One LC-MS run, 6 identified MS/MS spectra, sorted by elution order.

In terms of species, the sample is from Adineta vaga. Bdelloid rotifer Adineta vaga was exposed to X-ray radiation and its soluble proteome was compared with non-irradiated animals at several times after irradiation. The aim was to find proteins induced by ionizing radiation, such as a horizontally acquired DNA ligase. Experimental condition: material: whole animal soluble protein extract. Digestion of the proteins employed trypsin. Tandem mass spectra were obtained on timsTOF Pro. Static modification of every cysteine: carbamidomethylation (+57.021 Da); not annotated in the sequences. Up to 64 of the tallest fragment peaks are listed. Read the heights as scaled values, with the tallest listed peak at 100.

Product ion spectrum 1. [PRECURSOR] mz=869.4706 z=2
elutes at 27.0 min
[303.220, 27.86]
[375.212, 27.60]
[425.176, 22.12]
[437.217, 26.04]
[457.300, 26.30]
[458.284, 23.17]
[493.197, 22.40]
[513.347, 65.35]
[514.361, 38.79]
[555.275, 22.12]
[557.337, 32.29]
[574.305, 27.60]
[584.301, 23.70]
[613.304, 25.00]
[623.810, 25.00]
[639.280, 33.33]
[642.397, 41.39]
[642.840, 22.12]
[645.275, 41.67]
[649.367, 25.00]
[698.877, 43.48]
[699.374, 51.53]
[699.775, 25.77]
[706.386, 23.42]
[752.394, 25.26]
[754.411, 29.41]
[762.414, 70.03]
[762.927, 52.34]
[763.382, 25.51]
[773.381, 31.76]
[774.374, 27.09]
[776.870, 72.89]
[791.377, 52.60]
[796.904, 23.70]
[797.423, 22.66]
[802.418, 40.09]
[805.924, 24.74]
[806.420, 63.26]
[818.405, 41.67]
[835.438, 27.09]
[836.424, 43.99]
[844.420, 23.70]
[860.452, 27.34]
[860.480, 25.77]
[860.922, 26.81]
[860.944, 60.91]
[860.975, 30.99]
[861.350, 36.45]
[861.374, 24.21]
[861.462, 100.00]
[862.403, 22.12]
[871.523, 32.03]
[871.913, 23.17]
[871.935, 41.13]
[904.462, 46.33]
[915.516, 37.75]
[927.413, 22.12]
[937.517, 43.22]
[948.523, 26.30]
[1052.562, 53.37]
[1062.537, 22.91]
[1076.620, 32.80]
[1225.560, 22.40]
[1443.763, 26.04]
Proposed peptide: VDKITEHLCEPLRK
P(correct): 99%
Modified residues: only the fixed ones; Elemental formula: C75H128N22O23S; Calculated mass: 1736.9243 Da; Cleavages seen: 7 of 13; Observed mass: 1736.927 Da; Stretches of unproven order: V1-D2, K3-T5, P11-K14
What each peak is:
513.347  y4
557.337  b5
613.304  b10++
642.397  y5
762.414  y12++
802.418  y6
806.420  b7-NH3
860.452  precursor-H2O++
860.944  precursor-NH3++
915.516  y7
1052.562  y8

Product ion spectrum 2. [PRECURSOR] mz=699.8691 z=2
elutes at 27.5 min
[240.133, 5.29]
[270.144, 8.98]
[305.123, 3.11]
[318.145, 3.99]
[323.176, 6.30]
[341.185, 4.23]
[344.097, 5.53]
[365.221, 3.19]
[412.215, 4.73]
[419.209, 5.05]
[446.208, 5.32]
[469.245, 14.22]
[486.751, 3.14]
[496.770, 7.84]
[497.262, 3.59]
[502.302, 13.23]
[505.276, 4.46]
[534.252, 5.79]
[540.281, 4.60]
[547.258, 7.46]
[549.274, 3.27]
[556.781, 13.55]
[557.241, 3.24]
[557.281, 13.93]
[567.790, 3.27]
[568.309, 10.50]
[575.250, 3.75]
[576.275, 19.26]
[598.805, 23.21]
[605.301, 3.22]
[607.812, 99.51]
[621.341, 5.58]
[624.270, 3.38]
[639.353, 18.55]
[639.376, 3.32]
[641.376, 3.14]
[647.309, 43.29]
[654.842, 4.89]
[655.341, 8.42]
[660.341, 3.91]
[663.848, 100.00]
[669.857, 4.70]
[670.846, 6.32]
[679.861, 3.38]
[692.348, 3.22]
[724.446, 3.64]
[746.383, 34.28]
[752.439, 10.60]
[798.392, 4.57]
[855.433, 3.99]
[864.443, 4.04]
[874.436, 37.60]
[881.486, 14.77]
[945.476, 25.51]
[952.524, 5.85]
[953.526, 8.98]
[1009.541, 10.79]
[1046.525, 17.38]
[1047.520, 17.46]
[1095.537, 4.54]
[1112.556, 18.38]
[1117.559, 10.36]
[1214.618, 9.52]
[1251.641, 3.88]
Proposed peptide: ALPATAQVASQEGR
P(correct): 99%
Modified residues: none; Elemental formula: C58H99N19O21; Calculated mass: 1397.7263 Da; Cleavages seen: 8 of 13; Observed mass: 1397.724 Da; Stretches of unproven order: A1-L2, S10-R14
What each peak is:
270.144  int(PAT)
341.185  int(PATA)
469.245  int(PATAQ)
568.309  int(PATAQV)
576.275  y5
598.805  y12-H2O++
607.812  y12++
647.309  y6
655.341  y13-H2O++
746.383  y7
752.439  b8
874.436  y8
945.476  y9
1046.525  y10
1047.520  y10 13C
1117.559  y11
1214.618  y12

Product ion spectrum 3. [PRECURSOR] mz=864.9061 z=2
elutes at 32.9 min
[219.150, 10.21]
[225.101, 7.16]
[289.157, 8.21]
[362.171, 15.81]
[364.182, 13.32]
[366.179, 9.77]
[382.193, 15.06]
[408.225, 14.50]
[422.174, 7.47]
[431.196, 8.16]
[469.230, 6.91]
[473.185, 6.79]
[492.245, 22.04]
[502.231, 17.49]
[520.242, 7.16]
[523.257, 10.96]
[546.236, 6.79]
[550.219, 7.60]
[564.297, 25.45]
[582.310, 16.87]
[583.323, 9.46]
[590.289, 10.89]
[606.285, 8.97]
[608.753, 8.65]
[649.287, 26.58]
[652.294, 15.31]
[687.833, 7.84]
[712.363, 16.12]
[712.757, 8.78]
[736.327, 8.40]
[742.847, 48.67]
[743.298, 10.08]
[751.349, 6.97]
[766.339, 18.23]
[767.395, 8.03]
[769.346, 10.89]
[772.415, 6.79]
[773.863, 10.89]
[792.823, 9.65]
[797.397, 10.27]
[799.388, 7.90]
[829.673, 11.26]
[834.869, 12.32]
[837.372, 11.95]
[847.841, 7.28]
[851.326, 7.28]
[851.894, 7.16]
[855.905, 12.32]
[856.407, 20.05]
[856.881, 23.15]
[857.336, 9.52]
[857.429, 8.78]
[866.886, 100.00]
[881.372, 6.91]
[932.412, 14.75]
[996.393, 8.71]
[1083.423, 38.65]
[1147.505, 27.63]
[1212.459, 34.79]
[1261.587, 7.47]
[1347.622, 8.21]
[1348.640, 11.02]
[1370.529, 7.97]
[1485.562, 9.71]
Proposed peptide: MIHSISQYYNTSER
P(correct): 99%
Modified residues: none; Elemental formula: C74H113N21O25S; Calculated mass: 1727.7937 Da; Cleavages seen: 9 of 13; Observed mass: 1727.798 Da; Stretches of unproven order: S6-Q7, T11-R14
What each peak is:
364.182  b3-H2O
382.193  b3
469.230  b4
492.245  y4
564.297  b5-H2O
582.310  b5
606.285  y5
742.847  y12++
751.349  y6-H2O
769.346  y6
797.397  b7
799.388  y13++
855.905  precursor-H2O++
856.407  precursor-NH3++
932.412  y7
1147.505  y9
1347.622  y11

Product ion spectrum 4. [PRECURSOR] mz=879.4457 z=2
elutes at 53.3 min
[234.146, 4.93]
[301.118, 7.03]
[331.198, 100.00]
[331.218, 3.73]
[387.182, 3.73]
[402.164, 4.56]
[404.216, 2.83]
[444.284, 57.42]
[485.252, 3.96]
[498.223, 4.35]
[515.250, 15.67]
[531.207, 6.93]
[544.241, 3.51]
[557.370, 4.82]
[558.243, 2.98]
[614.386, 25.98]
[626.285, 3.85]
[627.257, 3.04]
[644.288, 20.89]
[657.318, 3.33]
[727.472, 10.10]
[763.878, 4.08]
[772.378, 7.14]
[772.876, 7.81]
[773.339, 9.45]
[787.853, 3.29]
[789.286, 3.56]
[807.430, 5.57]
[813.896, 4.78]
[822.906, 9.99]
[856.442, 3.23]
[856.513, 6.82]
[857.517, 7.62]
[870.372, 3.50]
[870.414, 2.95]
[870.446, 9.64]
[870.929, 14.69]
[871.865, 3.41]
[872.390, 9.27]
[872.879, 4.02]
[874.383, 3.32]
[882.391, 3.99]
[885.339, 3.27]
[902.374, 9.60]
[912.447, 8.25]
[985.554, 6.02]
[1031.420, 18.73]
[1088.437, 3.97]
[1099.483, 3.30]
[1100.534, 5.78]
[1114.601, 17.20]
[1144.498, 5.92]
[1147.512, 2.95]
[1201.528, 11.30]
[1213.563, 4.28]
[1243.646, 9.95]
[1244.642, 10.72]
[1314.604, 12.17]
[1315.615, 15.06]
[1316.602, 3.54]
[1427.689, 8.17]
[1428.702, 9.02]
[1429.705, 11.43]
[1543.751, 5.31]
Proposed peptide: ITDGQEEEELGIIPSK
P(correct): 99%
Modified residues: none; Elemental formula: C75H124N18O30; Calculated mass: 1756.8731 Da; Cleavages seen: 14 of 15; Observed mass: 1756.877 Da; Stretches of unproven order: S15-K16
What each peak is:
234.146  y2
331.198  y3
387.182  b4
402.164  int(TDGQ)
444.284  y4
498.223  b5-NH3
515.250  b5
557.370  y5
614.386  y6
626.285  b6-H2O
627.257  b6-NH3
644.288  b6
727.472  y7
763.878  y14-NH3++
772.378  y14++
772.876  y14++ 13C
773.339  b7
813.896  y15-H2O++
822.906  y15++
856.513  y8
870.446  precursor-H2O++
870.929  precursor-NH3++
874.383  a8
885.339  b8-NH3
902.374  b8
985.554  y9
1031.420  b9
1114.601  y10
1144.498  b10
1201.528  b11
1243.646  y11
1244.642  y11 13C
1314.604  b12
1315.615  b12 13C
1427.689  b13
1428.702  y13
1429.705  y13 13C
1543.751  y14

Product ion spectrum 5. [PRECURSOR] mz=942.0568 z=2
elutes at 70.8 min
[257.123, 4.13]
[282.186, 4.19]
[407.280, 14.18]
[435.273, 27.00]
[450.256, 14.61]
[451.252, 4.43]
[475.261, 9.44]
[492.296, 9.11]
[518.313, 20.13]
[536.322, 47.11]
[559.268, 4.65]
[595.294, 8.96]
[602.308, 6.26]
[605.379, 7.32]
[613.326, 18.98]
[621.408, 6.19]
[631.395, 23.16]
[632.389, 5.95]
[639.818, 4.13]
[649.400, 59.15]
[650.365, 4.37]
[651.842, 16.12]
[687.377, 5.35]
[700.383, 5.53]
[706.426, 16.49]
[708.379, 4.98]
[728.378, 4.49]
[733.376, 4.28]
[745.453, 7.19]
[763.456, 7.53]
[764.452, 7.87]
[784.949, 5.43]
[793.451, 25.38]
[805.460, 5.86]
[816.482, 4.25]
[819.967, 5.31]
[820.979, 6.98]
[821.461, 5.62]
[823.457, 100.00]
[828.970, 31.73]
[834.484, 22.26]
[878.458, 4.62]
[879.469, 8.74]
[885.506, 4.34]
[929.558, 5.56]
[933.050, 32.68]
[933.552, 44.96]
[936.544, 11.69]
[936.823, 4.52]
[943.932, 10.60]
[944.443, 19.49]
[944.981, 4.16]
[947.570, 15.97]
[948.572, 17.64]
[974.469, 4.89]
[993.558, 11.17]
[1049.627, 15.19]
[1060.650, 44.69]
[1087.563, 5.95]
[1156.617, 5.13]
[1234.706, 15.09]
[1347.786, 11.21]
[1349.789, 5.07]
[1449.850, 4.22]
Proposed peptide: ILAHTIGQLIPLYTTTK
P(correct): 99%
Modified residues: none; Elemental formula: C88H147N21O24; Calculated mass: 1882.0928 Da; Cleavages seen: 12 of 16; Observed mass: 1882.099 Da; Stretches of unproven order: P11-L12, T14-K17
What each peak is:
407.280  a4
435.273  b4
450.256  y4
518.313  b5-H2O
536.322  b5
613.326  y5
621.408  a6
631.395  b6-H2O
649.400  b6
706.426  b7
793.451  y14++
816.482  b8-H2O
819.967  y15-H2O++
823.457  y7
828.970  y15++
834.484  b8
885.506  y16++
929.558  b9-H2O
933.050  precursor-H2O++
933.552  precursor-NH3++
936.544  y8
947.570  b9
948.572  b9 13C
1049.627  y9
1060.650  b10
1234.706  y11
1347.786  y12

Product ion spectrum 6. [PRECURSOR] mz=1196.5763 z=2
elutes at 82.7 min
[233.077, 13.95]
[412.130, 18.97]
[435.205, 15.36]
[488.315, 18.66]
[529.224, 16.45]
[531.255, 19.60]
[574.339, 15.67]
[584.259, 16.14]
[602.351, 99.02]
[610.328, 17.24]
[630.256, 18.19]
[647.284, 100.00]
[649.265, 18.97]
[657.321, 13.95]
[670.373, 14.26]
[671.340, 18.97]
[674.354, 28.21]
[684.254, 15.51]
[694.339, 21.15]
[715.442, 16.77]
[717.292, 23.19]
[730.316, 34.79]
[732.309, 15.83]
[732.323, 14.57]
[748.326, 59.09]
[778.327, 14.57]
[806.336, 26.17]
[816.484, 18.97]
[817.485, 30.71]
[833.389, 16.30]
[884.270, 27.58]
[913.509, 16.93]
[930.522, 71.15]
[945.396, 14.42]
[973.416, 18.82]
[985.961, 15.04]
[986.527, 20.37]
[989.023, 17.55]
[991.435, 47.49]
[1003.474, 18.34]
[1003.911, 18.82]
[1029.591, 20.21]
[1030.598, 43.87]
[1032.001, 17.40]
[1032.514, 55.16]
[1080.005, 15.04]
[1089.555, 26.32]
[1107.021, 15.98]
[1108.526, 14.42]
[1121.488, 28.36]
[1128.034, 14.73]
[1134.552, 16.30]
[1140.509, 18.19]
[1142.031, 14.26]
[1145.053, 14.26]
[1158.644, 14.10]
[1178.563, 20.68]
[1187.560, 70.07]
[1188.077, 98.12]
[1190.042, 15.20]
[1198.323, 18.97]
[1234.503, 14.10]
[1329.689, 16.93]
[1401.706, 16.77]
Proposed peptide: CAVSQTSGWENEINTINDILK
P(correct): 90%
Modified residues: only the fixed ones; Elemental formula: C101H162N28O37S; Calculated mass: 2391.1376 Da; Cleavages seen: 6 of 20; Observed mass: 2391.138 Da; Stretches of unproven order: C1-T6, S7-I13, D18-K21
What each peak is:
488.315  y4
602.351  y5
630.256  b6-NH3
647.284  b6
715.442  y6
717.292  b7-NH3
816.484  y7
913.509  y8-NH3
930.522  y8
1187.560  precursor-H2O++
1188.077  precursor-NH3++